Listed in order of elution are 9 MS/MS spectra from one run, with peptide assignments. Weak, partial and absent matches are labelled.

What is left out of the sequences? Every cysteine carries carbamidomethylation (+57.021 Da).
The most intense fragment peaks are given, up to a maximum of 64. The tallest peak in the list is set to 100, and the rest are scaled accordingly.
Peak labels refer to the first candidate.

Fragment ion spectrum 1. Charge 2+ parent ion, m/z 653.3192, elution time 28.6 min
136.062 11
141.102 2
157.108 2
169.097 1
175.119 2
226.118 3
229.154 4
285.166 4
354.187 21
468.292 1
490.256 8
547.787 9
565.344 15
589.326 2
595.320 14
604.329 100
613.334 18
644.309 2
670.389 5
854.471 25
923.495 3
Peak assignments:
* 229.154 = y(2)+ +PI
* 670.389 = y(6)+
* 854.471 = y(8)+ +PS
* 285.166 = b(2)+ +RQ
* 468.292 = y(4)-H2O+
* 923.495 = y(9)-H3PO4+
* 354.187 = b(3)-H3PO4+
* 490.256 = b(9)-H3PO4++
* 604.329 = p-H3PO4++
* 644.309 = p-H2O++
Peptide call: RQS(+79.97)PSPSTRPI (90%)
Calculated monoisotopic mass: 1304.6238 Da
Precursor error: +0.0 ppm
Cleavage: one end was not made by the enzyme

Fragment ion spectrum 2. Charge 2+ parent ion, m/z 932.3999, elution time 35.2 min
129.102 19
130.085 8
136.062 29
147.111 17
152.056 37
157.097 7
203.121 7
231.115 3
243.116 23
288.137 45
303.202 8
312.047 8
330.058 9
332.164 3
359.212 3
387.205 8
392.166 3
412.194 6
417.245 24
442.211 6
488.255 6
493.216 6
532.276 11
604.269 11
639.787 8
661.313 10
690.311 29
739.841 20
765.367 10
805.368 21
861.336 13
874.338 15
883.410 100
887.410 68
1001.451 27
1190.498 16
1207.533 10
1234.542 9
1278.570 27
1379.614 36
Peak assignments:
* 147.111 = y(1)+ +K
* 303.202 = y(3)+ +GV
* 417.245 = y(4)+ +N
* 532.276 = y(5)+ +D
* 661.313 = y(6)+ +E
* 887.410 = y(8)+ +PE
* 1001.451 = y(9)+ +N
* 157.097 = b(2)+ +GV
* 288.137 = b(3)+ +M
* 387.205 = b(4)+ +V
* 488.255 = b(5)+ +T
* 130.085 = y(1)-NH3+
* 1207.533 = y(11)-H3PO4+
* 604.269 = y(11)-H3PO4++
* 1278.570 = y(12)-H3PO4+
* 639.787 = y(12)-H3PO4++
* 1379.614 = y(13)-H3PO4+
* 690.311 = y(13)-H3PO4++
* 739.841 = y(14)-H3PO4++
* 805.368 = y(15)-H3PO4++
* 765.367 = b(8)-H3PO4+
* 1234.542 = b(12)-H3PO4+
* 129.102 = a(2)+
* 359.212 = a(4)+
* 883.410 = p-H3PO4++
* 203.121 = internal VM-CO
* 231.115 = internal VM
* 332.164 = internal MVT
Peptide call: GVMVTAS(+79.97)HNPEEDNGVK (99%)
Calculated monoisotopic mass: 1862.7870 Da
Precursor error: -0.9 ppm
Cleavage: one end was not made by the enzyme

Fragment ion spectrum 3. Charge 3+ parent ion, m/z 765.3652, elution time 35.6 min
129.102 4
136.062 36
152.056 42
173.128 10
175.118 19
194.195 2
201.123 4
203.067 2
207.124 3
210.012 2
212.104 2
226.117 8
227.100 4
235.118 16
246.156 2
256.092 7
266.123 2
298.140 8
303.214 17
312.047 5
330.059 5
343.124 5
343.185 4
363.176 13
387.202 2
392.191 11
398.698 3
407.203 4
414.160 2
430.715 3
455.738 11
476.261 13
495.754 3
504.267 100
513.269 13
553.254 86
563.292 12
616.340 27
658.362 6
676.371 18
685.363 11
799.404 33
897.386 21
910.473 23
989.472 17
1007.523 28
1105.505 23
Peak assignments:
* 175.118 = y(1)+ +R
* 303.214 = y(2)+ +K
* 616.340 = y(5)+ +PSE
* 1105.505 = y(9)+
* 553.254 = y(9)++
* 201.123 = b(2)+ +SL
* 563.292 = b(5)+ +PHQ
* 676.371 = b(6)+ +L
* 685.363 = y(6)-H3PO4+
* 343.185 = y(6)-H3PO4++
* 910.473 = y(8)-H3PO4+
* 455.738 = y(8)-H3PO4++
* 1007.523 = y(9)-H3PO4+
* 504.267 = y(9)-H3PO4++
* 658.362 = b(6)-H2O+
* 173.128 = a(2)+
* 207.124 = internal PH-CO
* 226.117 = internal PQ
* 227.100 = internal PE
* 235.118 = internal PH
* 266.123 = internal HQ
* 298.140 = internal PEA
* 363.176 = internal PHQ
* 476.261 = internal LPHQ
Peptide call: SLPHQLPEASEPPQS(+79.97)PSEKR (90%)
Calculated monoisotopic mass: 2293.0740 Da
Precursor error: -0.1 ppm
Cleavage: one end was not made by the enzyme

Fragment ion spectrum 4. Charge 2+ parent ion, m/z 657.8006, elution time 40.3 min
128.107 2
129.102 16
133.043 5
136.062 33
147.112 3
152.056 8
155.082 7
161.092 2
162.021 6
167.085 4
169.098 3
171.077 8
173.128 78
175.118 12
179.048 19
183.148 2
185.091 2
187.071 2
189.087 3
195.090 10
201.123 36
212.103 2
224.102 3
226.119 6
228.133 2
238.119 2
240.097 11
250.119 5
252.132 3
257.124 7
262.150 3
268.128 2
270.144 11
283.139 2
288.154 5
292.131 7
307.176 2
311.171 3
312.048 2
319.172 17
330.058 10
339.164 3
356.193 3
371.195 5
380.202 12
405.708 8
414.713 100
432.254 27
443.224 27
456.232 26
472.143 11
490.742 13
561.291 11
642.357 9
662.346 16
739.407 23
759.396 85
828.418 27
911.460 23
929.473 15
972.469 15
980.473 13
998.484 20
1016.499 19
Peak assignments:
* 175.118 = y(1)+ +R
* 262.150 = y(2)+ +S
* 319.172 = y(3)+ +G
* 432.254 = y(4)+ +L
* 662.346 = y(6)+ +TE
* 759.396 = y(7)+ +P
* 380.202 = y(7)++
* 201.123 = b(2)+ +SL
* 288.154 = b(3)+ +S
* 828.418 = y(8)-H3PO4+
* 414.713 = y(8)-H3PO4++
* 929.473 = y(9)-H3PO4+
* 1016.499 = y(10)-H3PO4+
* 270.144 = b(3)-H2O+
* 371.195 = b(4)-H2O+
* 173.128 = a(2)+
* 161.092 = internal ST-CO
* 171.077 = internal ST-H2O
* 189.087 = internal ST
Peptide call: SLSTS(+79.97)PTELGSR (99%)
Calculated monoisotopic mass: 1313.5864 Da
Precursor error: +0.2 ppm
Cleavage: one end was not made by the enzyme

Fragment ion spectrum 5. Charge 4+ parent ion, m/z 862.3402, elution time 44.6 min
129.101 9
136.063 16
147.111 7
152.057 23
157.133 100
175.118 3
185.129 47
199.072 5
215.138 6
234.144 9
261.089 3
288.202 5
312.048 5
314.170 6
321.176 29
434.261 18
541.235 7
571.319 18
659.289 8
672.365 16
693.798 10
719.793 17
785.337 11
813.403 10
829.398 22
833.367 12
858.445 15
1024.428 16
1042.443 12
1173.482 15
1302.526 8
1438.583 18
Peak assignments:
* 147.111 = y(1)+ +K
* 234.144 = y(2)+ +S
* 321.176 = y(3)+ +S
* 434.261 = y(4)+ +L
* 571.319 = y(5)+ +H
* 672.365 = y(6)+ +T
* 858.445 = y(7)+ +W
* 659.289 = y(12)++
* 185.129 = b(2)+ +AL
* 314.170 = b(3)+ +E
* 129.101 = y(1)-H2O+
* 693.798 = y(13)-H3PO4++
* 541.235 = b(10)-NH3++
* 157.133 = a(2)+
* 261.089 = internal ME
Peptide call: ALESEGRPEEQMESDNCS(+79.97)GGDDDWTHLSSK (70%) / ALESEGRPEEQMES(+79.97)DNCSGGDDDWTHLSSK (10%) / ALES(+79.97)EGRPEEQMESDNCSGGDDDWTHLSSK (5%)

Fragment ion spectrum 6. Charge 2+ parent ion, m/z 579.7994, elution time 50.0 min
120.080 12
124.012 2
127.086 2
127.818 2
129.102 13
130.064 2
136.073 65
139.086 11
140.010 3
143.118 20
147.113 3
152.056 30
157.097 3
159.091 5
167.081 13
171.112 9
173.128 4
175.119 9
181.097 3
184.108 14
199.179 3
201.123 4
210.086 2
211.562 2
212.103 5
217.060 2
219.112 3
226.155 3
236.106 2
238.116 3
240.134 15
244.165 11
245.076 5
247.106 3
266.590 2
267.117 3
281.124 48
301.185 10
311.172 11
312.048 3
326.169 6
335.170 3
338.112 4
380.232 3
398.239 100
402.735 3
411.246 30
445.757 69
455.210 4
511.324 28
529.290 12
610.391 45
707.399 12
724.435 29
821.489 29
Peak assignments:
* 147.113 = y(1)+ +K
* 244.165 = y(2)+ +P
* 301.185 = y(3)+ +G
* 398.239 = y(4)+ +P
* 511.324 = y(5)+ +L
* 610.391 = y(6)+ +V
* 724.435 = y(7)+ +N
* 821.489 = y(8)+ +P
* 411.246 = y(8)++
* 171.112 = b(2)+ +GL
* 338.112 = b(3)+ +S(+79.97)
* 129.102 = y(1)-H2O+
* 226.155 = y(2)-H2O+
* 380.232 = y(4)-H2O+
* 402.735 = y(8)-NH3++
* 445.757 = y(9)-H3PO4++
* 240.134 = b(3)-H3PO4+
* 143.118 = a(2)+
* 184.108 = internal PN-CO
* 212.103 = internal PN
* 311.172 = internal PNV
Peptide call: GLS(+79.97)PNVLPGPK (99%)
Calculated monoisotopic mass: 1157.5846 Da
Precursor error: -0.3 ppm
Cleavage: one end was not made by the enzyme

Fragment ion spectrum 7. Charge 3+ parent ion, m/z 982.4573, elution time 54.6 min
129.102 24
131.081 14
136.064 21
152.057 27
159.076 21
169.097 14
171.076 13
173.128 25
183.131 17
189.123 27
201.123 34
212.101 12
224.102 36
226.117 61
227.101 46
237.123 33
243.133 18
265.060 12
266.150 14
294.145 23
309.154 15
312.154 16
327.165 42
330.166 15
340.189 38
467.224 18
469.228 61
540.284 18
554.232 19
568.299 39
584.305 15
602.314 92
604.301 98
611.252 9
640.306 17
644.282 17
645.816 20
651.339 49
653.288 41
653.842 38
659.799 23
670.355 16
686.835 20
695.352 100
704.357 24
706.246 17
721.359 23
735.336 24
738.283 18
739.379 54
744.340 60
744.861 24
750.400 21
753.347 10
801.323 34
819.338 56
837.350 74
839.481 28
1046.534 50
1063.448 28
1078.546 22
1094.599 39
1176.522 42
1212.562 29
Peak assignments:
* 189.123 = y(2)+ +AV
* 602.314 = y(6)+
* 1212.562 = y(12)+
* 265.060 = b(2)+ +S(+79.97)P
* 738.283 = b(7)+
* 837.350 = b(8)+ +V
* 1063.448 = b(10)+ +PE
* 1176.522 = b(11)+ +I
* 653.288 = b(12)++ +E
* 753.347 = b(14)++ +VT
* 584.305 = y(6)-H2O+
* 224.102 = b(3)-H3PO4+
* 640.306 = b(7)-H3PO4+
* 739.379 = b(8)-H3PO4+
* 819.338 = b(8)-H2O+
* 1078.546 = b(11)-H3PO4+
* 604.301 = b(12)-H3PO4++
* 644.282 = b(12)-H2O++
* 653.842 = b(13)-H3PO4++
* 704.357 = b(14)-H3PO4++
* 744.340 = b(14)-H2O++
* 131.081 = internal SA-CO
* 159.076 = internal SA
* 173.128 = internal VT-CO
* 201.123 = internal VT
* 212.101 = internal PN
* 226.117 = internal PQ
* 227.101 = internal PE
* 243.133 = internal EI
* 309.154 = internal PQT-H2O
* 312.154 = internal EVT-H2O
* 327.165 = internal PQT
* 330.166 = internal EVT
* 340.189 = internal PEI
* 469.228 = internal PEIE
* 554.232 = internal PNNNN
* 568.299 = internal PEIEV
Peptide call: S(+79.97)PGSNSKVPEIEVTVEGPNNNNPQTSAV (60%) / SPGSNS(+79.97)KVPEIEVTVEGPNNNNPQTSAV (15%) / SPGS(+79.97)NSKVPEIEVTVEGPNNNNPQTSAV (15%)

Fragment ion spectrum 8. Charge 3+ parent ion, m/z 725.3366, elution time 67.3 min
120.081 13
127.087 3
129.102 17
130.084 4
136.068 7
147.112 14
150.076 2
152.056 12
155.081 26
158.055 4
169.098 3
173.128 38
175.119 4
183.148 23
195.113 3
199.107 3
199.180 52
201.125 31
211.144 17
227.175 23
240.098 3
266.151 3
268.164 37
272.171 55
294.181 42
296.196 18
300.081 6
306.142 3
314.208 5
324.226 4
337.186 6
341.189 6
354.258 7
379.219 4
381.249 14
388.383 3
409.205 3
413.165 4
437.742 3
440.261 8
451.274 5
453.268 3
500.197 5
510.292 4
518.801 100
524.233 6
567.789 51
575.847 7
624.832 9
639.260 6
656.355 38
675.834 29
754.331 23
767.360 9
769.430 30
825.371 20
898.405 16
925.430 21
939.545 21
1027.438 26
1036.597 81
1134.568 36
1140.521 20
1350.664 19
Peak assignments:
* 147.112 = y(1)+ +K
* 294.181 = y(2)+ +F
* 409.205 = y(3)+ +D
* 524.233 = y(4)+ +D
* 639.260 = y(5)+ +D
* 767.360 = y(6)+ +K
* 898.405 = y(7)+ +M
* 1027.438 = y(8)+ +E
* 1140.521 = y(9)+ +L
* 1350.664 = y(11)+ +PL
* 675.834 = y(11)++
* 227.175 = b(2)+ +IL
* 314.208 = b(3)+ +S
* 129.102 = y(1)-H2O+
* 130.084 = y(1)-NH3+
* 825.371 = y(14)-H3PO4++
* 925.430 = y(16)-H3PO4++
* 296.196 = b(3)-H2O+
* 199.180 = a(2)+
* 324.226 = internal PLL
* 453.268 = internal PLLE
* 120.081 = Imm-F
Peptide call: ILSLDS(+79.97)DPLLEMKDDDFK (98%)
Calculated monoisotopic mass: 2172.9902 Da
Precursor error: -1.0 ppm
Cleavage: one end was not made by the enzyme

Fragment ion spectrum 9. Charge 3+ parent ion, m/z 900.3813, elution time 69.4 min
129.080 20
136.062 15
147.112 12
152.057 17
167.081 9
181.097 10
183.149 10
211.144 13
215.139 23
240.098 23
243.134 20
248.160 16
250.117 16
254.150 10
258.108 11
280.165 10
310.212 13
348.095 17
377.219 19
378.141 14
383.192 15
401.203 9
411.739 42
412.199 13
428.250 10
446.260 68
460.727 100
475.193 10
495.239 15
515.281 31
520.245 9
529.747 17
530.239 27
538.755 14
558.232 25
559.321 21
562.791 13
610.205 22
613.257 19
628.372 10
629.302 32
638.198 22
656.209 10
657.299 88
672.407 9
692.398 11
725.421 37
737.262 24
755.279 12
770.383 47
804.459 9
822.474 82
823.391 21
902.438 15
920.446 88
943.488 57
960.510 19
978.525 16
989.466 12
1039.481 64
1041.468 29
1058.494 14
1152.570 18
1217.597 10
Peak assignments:
* 147.112 = y(1)+ +K
* 248.160 = y(2)+ +T
* 446.260 = y(4)+ +PT
* 613.257 = y(5)+ +S(+79.97)
* 823.391 = y(7)+ +PL
* 412.199 = y(7)++
* 920.446 = y(8)+ +P
* 460.727 = y(8)++
* 656.209 = b(5)+
* 755.279 = b(6)+ +V
* 428.250 = y(4)-H2O+
* 515.281 = y(5)-H3PO4+
* 628.372 = y(6)-H3PO4+
* 725.421 = y(7)-H3PO4+
* 822.474 = y(8)-H3PO4+
* 902.438 = y(8)-H2O+
* 411.739 = y(8)-H3PO4++
* 989.466 = y(9)-H3PO4+
* 495.239 = y(9)-H3PO4++
* 538.755 = y(10)-H3PO4++
* 181.097 = b(2)-H3PO4+
* 348.095 = b(3)-H3PO4+
* 558.232 = b(5)-H3PO4+
* 638.198 = b(5)-H2O+
* 657.299 = b(6)-H3PO4+
* 737.262 = b(6)-H2O+
* 770.383 = b(7)-H3PO4+
* 183.149 = internal PL-CO
* 211.144 = internal PL
* 215.139 = internal TI
* 240.098 = internal EQ-H2O
* 243.134 = internal LE
* 258.108 = internal EQ
* 310.212 = internal PLV
* 378.141 = internal S(+79.97)PL
* 401.203 = internal LEGT
* 475.193 = internal PS(+79.97)PL
Peptide call: T(+79.97)PS(+79.97)PLVLEGTIEQSS(+79.97)PPLS(+79.97)PTTK (95%)
Calculated monoisotopic mass: 2698.1234 Da
Precursor error: -0.5 ppm

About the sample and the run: The material is from Homo sapiens. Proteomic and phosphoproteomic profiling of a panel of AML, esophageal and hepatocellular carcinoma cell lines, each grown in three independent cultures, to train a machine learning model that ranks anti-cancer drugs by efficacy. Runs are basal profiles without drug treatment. Sample conditions: material: cancer cell line. Digestion protease: trypsin. What were the spectra measured on? Q Exactive Plus.